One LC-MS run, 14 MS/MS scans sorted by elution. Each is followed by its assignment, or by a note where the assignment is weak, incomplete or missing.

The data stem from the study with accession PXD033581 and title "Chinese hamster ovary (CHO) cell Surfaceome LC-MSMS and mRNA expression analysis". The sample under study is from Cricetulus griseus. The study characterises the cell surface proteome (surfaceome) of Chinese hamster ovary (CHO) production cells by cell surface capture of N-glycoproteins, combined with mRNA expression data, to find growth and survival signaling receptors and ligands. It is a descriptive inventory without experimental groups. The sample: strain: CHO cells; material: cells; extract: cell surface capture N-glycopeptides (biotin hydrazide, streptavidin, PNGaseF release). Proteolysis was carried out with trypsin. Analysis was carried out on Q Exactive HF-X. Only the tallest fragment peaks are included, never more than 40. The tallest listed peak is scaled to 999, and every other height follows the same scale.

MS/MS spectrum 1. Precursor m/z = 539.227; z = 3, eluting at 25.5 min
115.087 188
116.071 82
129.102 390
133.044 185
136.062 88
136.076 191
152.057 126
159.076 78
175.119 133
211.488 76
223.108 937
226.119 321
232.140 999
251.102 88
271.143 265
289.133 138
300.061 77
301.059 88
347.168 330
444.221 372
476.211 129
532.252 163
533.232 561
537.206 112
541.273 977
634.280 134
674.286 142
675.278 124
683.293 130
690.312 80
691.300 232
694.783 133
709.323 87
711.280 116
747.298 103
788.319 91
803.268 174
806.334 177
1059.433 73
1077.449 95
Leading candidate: SYC[+58.0055]KNGVN[+0.9840]GTGEN[+0.9840]GR
Assignment confidence: highly likely
Matched peaks: {"136.076": "immonium Y", "159.076": "int(GT)", "175.119": "y1", "223.108": "a2", "232.140": "y2", "251.102": "b2", "347.168": "y3", "476.211": "y4", "533.232": "y5", "634.280": "y6", "683.293": "y13++", "691.300": "y7", "711.280": "b6", "788.319": "y8-H2O", "806.334": "y8", "1059.433": "y11-NH3"}

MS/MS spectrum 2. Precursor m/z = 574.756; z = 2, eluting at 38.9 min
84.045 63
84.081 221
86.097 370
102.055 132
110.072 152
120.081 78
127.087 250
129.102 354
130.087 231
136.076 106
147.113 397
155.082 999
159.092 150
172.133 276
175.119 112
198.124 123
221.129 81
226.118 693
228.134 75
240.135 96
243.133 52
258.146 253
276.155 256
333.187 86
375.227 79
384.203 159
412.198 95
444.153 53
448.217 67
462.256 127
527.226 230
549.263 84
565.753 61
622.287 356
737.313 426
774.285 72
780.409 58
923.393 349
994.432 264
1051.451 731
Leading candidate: PGAWNC[+58.0055]SVEK
Assignment confidence: highly likely
Matched peaks: {"84.045": "immonium E-H2O", "84.081": "immonium K-NH3", "102.055": "immonium E", "127.087": "a2", "129.102": "y1-H2O", "130.087": "y1-NH3", "147.113": "y1", "155.082": "b2", "159.092": "immonium W", "198.124": "a3", "226.118": "b3", "258.146": "y2-H2O", "276.155": "y2", "375.227": "y3", "384.203": "a4", "412.198": "b4", "462.256": "y4", "565.753": "precursor-H2O++", "737.313": "y6", "774.285": "b7", "923.393": "y7", "994.432": "y8", "1051.451": "y9"}

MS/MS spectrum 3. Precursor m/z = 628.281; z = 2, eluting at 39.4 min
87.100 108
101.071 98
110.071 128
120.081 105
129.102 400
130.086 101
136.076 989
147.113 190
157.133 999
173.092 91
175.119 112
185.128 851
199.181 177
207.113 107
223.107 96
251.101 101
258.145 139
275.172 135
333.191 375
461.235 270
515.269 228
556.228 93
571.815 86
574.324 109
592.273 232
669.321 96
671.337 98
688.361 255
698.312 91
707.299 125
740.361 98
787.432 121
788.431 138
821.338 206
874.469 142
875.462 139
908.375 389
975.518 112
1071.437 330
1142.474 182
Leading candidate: IAYSNN(deam)GSDWK
Assignment confidence: almost certain
Intensity explained: 63%
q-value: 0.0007
Matched peaks: {"129.102": "y1-H2O", "130.086": "y1-NH3", "136.076": "immonium Y", "147.113": "y1", "157.133": "a2", "185.128": "b2", "223.107": "int(YS-CO)", "251.101": "int(YS)", "333.191": "y2", "592.273": "y5", "707.299": "y6", "821.338": "y7", "908.375": "y8", "1071.437": "y9", "1142.474": "y10"}

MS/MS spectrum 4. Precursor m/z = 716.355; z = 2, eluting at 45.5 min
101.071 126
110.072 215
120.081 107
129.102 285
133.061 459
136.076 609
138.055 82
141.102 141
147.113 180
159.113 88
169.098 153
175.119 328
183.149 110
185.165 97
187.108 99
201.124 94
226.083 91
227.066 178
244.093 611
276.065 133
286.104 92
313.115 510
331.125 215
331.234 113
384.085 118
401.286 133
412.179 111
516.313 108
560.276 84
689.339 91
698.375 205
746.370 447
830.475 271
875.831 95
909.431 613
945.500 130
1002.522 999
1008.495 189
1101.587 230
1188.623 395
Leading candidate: N(deam)QSVGDTNVDLIR
Assignment confidence: highly likely
Intensity explained: 51%
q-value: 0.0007
Matched peaks: {"101.071": "immonium Q", "159.113": "int(SV-CO)", "169.098": "int(SV-H2O)", "175.119": "y1", "187.108": "int(SV)", "226.083": "b2-H2O", "227.066": "b2-NH3", "244.093": "b2", "313.115": "b3-H2O", "331.125": "b3", "401.286": "y3", "412.179": "b4-H2O", "516.313": "y4", "830.475": "y7", "945.500": "y8", "1002.522": "y9", "1101.587": "y10", "1188.623": "y11"}

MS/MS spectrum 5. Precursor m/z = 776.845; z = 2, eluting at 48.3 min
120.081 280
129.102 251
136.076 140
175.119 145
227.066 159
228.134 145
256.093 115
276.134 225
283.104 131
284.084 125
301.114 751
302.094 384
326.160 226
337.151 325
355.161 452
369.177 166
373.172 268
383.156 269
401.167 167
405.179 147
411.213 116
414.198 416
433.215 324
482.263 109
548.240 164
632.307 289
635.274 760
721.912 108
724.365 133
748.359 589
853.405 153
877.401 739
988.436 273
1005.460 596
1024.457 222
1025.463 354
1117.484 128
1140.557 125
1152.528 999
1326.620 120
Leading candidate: EN(deam)GVFQEISN(deam)NSGR
Assignment confidence: highly likely
Intensity explained: 51%
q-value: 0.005
Matched peaks: {"120.081": "immonium F", "175.119": "y1", "227.066": "b2-H2O", "276.134": "int(FQ)", "284.084": "b3-H2O", "373.172": "a4", "383.156": "b4-H2O", "401.167": "b4", "405.179": "int(FQE)", "433.215": "y4", "548.240": "b5", "635.274": "y6", "748.359": "y7", "877.401": "y8", "1005.460": "b9", "1152.528": "y10"}

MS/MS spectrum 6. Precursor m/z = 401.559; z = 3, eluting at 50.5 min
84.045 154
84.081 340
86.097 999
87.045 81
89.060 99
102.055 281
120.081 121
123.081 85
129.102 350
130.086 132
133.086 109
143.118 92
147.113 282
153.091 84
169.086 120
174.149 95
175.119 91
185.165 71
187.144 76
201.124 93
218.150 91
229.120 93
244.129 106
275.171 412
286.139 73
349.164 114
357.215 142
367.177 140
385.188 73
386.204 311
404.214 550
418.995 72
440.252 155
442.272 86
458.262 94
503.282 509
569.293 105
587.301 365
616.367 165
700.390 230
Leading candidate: KN(deam)ITELVEGAK
Assignment confidence: almost certain
Intensity explained: 79%
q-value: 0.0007
Matched peaks: {"84.045": "immonium E-H2O", "84.081": "immonium K-NH3", "86.097": "immonium L/I", "102.055": "immonium E", "129.102": "y1-H2O", "130.086": "y1-NH3", "147.113": "y1", "201.124": "y2-NH3", "218.150": "y2", "229.120": "int(N(deam)I)", "244.129": "b2", "275.171": "y3", "286.139": "int(VEG)", "357.215": "b3", "386.204": "y4-H2O", "404.214": "y4", "440.252": "b4-H2O", "458.262": "b4", "503.282": "y5", "569.293": "b5-H2O", "587.301": "b5", "616.367": "y6", "700.390": "b6"}

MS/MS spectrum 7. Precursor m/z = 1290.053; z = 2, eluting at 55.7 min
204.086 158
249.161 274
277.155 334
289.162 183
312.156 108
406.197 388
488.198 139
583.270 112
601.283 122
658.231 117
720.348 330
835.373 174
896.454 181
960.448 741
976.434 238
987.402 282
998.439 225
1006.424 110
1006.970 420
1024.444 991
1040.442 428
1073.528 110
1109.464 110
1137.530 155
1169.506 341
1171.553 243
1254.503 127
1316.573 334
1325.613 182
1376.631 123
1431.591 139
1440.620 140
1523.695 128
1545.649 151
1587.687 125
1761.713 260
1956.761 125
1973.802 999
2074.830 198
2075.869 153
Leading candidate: YLEVTPDSENDFGNYNC[+58.0055]TAVNR
Assignment confidence: highly likely
Matched peaks: {"249.161": "a2", "277.155": "b2", "289.162": "y2", "406.197": "b3", "658.231": "int(PDSEND)", "835.373": "y7", "987.402": "y17++", "998.439": "y8", "1169.506": "y10", "1316.573": "y11", "1431.591": "y12", "1545.649": "y13", "1761.713": "y15", "1956.761": "y17-NH3", "1973.802": "y17", "2074.830": "y18"}

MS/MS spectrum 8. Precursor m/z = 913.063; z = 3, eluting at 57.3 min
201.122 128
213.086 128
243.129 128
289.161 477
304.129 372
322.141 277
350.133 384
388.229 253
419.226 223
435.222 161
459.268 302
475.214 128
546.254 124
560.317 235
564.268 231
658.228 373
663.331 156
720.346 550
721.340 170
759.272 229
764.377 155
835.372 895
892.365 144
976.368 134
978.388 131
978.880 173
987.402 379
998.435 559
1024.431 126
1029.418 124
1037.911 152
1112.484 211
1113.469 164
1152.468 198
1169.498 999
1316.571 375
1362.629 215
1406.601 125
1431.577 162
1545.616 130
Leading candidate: ASYLEVTPDSENDFGNYNC[+58.0055]TAVNR
Assignment confidence: highly likely
Matched peaks: {"201.122": "int(VT)", "213.086": "int(PD)", "289.161": "y2", "304.129": "b3-H2O", "322.141": "b3", "388.229": "y3", "435.222": "b4", "459.268": "y4", "546.254": "b5-H2O", "560.317": "y5", "564.268": "b5", "658.228": "int(PDSEND)", "663.331": "b6", "721.340": "y6", "764.377": "b7", "835.372": "y7", "978.388": "y17-H2O++", "978.880": "y17-NH3++", "987.402": "y17++", "998.435": "y8", "1029.418": "y18-NH3++", "1037.911": "y18++", "1112.484": "y9", "1152.468": "y10-NH3", "1169.498": "y10", "1316.571": "y11", "1431.577": "y12", "1545.616": "y13"}

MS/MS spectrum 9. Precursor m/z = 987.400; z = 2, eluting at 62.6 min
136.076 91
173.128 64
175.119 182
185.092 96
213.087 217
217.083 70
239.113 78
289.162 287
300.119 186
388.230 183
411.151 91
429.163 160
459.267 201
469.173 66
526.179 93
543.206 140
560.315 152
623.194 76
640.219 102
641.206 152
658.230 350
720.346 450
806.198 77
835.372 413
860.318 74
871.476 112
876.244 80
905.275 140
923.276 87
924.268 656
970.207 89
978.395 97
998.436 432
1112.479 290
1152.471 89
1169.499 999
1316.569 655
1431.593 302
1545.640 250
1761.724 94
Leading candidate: PDSENDFGNYNC[+58.0055]TAVNR
Assignment confidence: highly likely
Matched peaks: {"136.076": "immonium Y", "175.119": "y1", "185.092": "a2", "213.087": "b2", "217.083": "int(SE)", "289.162": "y2", "300.119": "b3", "388.230": "y3", "411.151": "b4-H2O", "429.163": "b4", "459.267": "y4", "526.179": "b5-NH3", "543.206": "b5", "560.315": "y5", "640.219": "b6-H2O", "641.206": "b6-NH3", "658.230": "b6", "835.372": "y7", "978.395": "precursor-H2O++", "998.436": "y8", "1112.479": "y9", "1152.471": "y10-NH3", "1169.499": "y10", "1316.569": "y11", "1431.593": "y12", "1545.640": "y13", "1761.724": "y15"}

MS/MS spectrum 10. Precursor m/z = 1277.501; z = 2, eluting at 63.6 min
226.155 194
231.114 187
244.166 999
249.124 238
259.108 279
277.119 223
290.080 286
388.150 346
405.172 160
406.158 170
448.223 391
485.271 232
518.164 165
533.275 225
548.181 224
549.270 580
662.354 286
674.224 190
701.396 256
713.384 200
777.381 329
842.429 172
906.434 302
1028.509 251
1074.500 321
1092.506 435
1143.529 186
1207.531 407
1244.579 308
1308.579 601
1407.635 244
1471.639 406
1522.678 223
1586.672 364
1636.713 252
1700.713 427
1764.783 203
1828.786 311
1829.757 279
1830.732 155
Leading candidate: EFEC[+58.0055]C[+58.0055]GANNYTDWENITGM[+15.9949]PK
Assignment confidence: highly likely
Matched peaks: {"226.155": "y2-H2O", "244.166": "y2", "249.124": "a2", "259.108": "b2-H2O", "277.119": "b2", "290.080": "int(C[+58.0055]GA)", "388.150": "b3-H2O", "406.158": "b3", "448.223": "y4", "485.271": "y5-CH4SO", "549.270": "y5", "662.354": "y6", "1074.500": "y9-NH3"}

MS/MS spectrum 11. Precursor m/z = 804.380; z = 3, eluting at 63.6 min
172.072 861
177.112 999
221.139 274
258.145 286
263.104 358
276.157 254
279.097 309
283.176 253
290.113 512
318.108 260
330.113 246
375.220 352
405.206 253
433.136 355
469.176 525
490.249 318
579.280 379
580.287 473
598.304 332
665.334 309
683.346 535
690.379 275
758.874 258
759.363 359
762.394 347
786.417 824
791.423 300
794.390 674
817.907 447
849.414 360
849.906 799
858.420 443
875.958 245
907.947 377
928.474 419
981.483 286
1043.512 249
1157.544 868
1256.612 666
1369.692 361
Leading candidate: GNYDFVQAM(ox)IVNN(deam)HTSLDVEK
Assignment confidence: highly likely
Other candidates: GNYDFVQAM(ox)IVN(deam)NHTSLDVEK - less likely
The fragments leave the site open.
Intensity explained: 63%
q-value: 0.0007
Matched peaks, assuming the first: {"172.072": "b2", "258.145": "y2-H2O", "263.104": "int(DF)", "276.157": "y2", "279.097": "int(YD)", "318.108": "b3-NH3", "375.220": "y3", "433.136": "b4-NH3", "490.249": "y4", "579.280": "y10++", "690.379": "y6", "758.874": "y13++", "762.394": "y14-CH4SO++", "791.423": "y7", "794.390": "y14++", "849.414": "y15-H2O++", "849.906": "y15-NH3++", "858.420": "y15++", "875.958": "y16-CH4SO++", "907.947": "y16++", "928.474": "y8", "981.483": "y17++", "1043.512": "y9", "1157.544": "y10", "1256.612": "y11", "1369.692": "y12"}

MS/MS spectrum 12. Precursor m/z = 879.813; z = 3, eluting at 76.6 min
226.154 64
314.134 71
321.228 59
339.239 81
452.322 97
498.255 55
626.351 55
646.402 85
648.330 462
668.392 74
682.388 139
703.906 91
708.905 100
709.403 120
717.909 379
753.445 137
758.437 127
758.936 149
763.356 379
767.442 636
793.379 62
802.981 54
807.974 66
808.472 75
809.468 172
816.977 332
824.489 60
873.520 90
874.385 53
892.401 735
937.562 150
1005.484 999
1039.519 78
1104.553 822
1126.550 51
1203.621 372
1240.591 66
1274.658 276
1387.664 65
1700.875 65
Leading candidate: KPILGHYKPDTLAVVIEN(deam)GTSIDR
Assignment confidence: almost certain
Intensity explained: 90%
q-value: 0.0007
Matched peaks: {"226.154": "b2", "314.134": "int(PDT)", "321.228": "b3-H2O", "339.239": "b3", "452.322": "b4", "498.255": "int(PDTLA)", "646.402": "b6", "648.330": "y6", "682.388": "b12++", "708.905": "b13-H2O++", "709.403": "b13-H2O++ 13C", "717.909": "b13++", "758.437": "b14-H2O++", "758.936": "b14-NH3++", "763.356": "y7", "767.442": "b14++", "807.974": "b15-H2O++", "808.472": "b15-H2O++ 13C", "809.468": "b7", "816.977": "b15++", "873.520": "b16++", "874.385": "y8-H2O", "892.401": "y8", "937.562": "b8", "1005.484": "y9", "1104.553": "y10", "1203.621": "y11", "1274.658": "y12", "1700.875": "y16"}

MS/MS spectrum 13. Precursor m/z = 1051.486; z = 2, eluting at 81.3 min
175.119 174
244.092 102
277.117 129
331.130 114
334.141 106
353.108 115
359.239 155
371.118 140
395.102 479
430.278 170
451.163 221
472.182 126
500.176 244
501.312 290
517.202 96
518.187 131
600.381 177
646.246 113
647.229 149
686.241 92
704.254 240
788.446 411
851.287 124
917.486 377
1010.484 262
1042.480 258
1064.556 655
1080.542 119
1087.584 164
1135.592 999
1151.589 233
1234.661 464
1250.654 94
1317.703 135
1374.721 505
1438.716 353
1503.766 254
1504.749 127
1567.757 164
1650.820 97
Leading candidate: QN(deam)GSFEGM(ox)VAFEGMVAAALR
Assignment confidence: almost certain
Intensity explained: 74%
Matched peaks: {"175.119": "y1", "244.092": "b2", "277.117": "int(FE)", "334.141": "int(FEG)", "359.239": "y3", "371.118": "b4-NH3", "430.278": "y4", "501.312": "y5", "517.202": "b5-H2O", "518.187": "b5-NH3", "600.381": "y6", "646.246": "b6-H2O", "647.229": "b6-NH3", "704.254": "b7-NH3", "788.446": "y8", "851.287": "b8-NH3", "917.486": "y9", "1042.480": "precursor-H2O++", "1064.556": "y10", "1135.592": "y11", "1234.661": "y12", "1317.703": "y13-CH4SO", "1374.721": "y14-CH4SO", "1438.716": "y14", "1503.766": "y15-CH4SO", "1567.757": "y15", "1650.820": "y16-CH4SO"}

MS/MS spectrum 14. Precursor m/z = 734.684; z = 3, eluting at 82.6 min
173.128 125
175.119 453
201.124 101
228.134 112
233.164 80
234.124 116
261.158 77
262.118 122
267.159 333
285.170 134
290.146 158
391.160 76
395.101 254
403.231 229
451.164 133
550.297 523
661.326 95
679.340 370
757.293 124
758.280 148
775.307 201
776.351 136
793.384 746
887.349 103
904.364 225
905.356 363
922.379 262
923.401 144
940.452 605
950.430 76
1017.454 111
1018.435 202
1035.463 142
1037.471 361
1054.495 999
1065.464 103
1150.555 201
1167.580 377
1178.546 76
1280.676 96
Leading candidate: LSDN(deam)NTEFLLNFNEFIDR
Assignment confidence: about even
Other candidates: LSDNN(deam)TEFLLNFNEFIDR - about even
The fragments leave the site open.
Matched peaks, assuming the first: {"173.128": "a2", "175.119": "y1", "201.124": "b2", "228.134": "int(LN)", "233.164": "int(FL-CO)", "234.124": "int(NF-CO)", "261.158": "int(FL)", "262.118": "int(NF)", "290.146": "y2", "391.160": "int(FNE)", "403.231": "y3", "550.297": "y4", "661.326": "y5-H2O", "679.340": "y5", "757.293": "b7-H2O", "758.280": "b7-NH3", "775.307": "b7", "776.351": "y6-NH3", "793.384": "y6", "904.364": "b8-H2O", "905.356": "b8-NH3", "922.379": "b8", "940.452": "y7", "1017.454": "b9-H2O", "1018.435": "b9-NH3", "1035.463": "b9", "1037.471": "y8-NH3", "1054.495": "y8", "1150.555": "y9-NH3", "1167.580": "y9"}